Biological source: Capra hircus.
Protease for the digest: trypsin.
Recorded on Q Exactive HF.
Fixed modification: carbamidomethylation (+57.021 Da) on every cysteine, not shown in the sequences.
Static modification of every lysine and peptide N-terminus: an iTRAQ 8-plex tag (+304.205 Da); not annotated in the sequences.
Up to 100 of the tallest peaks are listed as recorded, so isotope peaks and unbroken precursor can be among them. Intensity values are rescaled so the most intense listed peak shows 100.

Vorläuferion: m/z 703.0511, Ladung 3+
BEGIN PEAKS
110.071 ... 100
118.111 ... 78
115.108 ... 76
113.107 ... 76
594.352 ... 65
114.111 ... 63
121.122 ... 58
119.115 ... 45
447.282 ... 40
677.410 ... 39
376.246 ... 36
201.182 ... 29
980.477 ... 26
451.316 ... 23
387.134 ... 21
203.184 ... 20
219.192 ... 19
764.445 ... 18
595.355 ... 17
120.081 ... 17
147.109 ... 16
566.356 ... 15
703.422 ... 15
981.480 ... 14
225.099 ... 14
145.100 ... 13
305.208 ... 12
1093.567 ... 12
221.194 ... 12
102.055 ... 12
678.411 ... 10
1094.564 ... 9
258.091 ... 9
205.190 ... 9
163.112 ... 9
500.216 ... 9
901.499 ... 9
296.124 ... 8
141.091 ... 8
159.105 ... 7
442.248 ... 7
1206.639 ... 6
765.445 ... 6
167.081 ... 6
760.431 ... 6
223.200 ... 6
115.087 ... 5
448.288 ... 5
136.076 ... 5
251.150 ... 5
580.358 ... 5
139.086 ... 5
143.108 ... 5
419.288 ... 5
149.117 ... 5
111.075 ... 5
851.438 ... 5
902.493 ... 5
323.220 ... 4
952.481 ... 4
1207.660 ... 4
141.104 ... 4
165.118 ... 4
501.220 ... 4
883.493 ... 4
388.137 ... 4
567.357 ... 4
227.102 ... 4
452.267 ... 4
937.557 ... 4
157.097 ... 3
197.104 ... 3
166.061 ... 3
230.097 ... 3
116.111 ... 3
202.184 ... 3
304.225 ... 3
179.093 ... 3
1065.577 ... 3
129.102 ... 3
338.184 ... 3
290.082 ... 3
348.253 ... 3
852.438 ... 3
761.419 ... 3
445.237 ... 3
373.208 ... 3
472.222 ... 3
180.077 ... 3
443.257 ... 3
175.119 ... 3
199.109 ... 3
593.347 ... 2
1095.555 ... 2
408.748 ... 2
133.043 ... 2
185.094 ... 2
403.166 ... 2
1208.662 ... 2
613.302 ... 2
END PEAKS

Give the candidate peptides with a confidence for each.
AAFPCELIHSPEK
Posterior probability: 99%

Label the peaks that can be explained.
Imm-H at 110.071 | reporter ion at 118.111 | reporter ion at 115.108 | reporter ion at 113.107 | b3 at 594.352 | reporter ion at 114.111 | reporter ion at 121.122 | reporter ion at 119.115 | b2 at 447.282 | y3 at 677.410 | b1 at 376.246 | b6 at 980.477 | y1 at 451.316 | internal PCE at 387.134 | y4 at 764.445 | b3 isotope at 595.355 | a3 at 566.356 | b6 isotope at 981.480 | internal HS at 225.099 | intact tag at 305.208 | b7 at 1093.567 | Imm-E at 102.055 | y3 isotope at 678.411 | b7 isotope at 1094.564 | internal PC at 258.091 | internal PCEL at 500.216 | y5 at 901.499 | y5-H2O²⁺ at 442.248 | b8 at 1206.639 | y4 isotope at 765.445 | b2 isotope at 448.288 | internal IH at 251.150 | y2 at 580.358 | a2 at 419.288 | Imm-H isotope at 111.075 | b5 at 851.438 | a6 at 952.481 | internal PCEL isotope at 501.220 | y5-H2O at 883.493 | internal PCE isotope at 388.137 | a3 isotope at 567.357 | internal PE at 227.102 | internal HS-CO at 197.104 | internal PC-CO at 230.097 | reporter ion at 116.111 | internal CE at 290.082 | a1 at 348.253 | b5 isotope at 852.438 | internal PE-CO at 199.109 | Imm-C(cam) at 133.043 | internal CEL at 403.166 | internal PCELI at 613.302

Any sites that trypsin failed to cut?
It has none.

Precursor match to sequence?
The calculated value is m/z 703.0537, and the resulting error is -3.7 ppm.